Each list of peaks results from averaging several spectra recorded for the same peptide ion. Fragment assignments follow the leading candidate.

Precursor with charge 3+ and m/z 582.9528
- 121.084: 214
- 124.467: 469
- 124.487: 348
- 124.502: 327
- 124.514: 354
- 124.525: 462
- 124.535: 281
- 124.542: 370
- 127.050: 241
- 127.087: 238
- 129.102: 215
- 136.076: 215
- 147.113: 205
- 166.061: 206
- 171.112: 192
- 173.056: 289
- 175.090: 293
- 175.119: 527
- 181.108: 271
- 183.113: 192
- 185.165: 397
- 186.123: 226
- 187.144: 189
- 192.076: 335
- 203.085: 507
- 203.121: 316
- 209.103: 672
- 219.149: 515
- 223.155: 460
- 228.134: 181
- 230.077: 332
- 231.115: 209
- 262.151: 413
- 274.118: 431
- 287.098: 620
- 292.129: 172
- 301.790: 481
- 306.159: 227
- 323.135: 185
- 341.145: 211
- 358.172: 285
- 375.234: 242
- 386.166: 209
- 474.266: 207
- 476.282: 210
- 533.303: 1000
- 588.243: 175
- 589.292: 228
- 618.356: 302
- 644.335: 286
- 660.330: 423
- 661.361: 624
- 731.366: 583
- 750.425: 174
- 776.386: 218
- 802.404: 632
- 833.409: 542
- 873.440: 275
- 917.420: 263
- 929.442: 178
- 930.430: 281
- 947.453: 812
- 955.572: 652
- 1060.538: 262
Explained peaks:
y1 175.119
y2 262.151
y3 375.234
y4 476.282
y5 533.303
y6 661.361
y7 776.386
y8 833.409
y9 947.453
y10 1060.538
b2 173.056
b3 287.098
b4 386.166
b6 588.243
y6-NH3 644.335
y9-H2O 929.442
y9-NH3 930.430
a4 358.172
Possible sequences:
#1 GDNVAMVINGDQGTISR | 99%
Elemental formula: C70H119N23O27S
Share of listed intensity explained: 33%
From protein: Uncharacterized protein YfeY (yfeY, P76537)
Protein positions: 90-106
Taxon: Escherichia coli
Residues whose order the peaks leave open: G1-D2, A5-M6

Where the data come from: Organism: Escherichia coli. These are HCD spectra.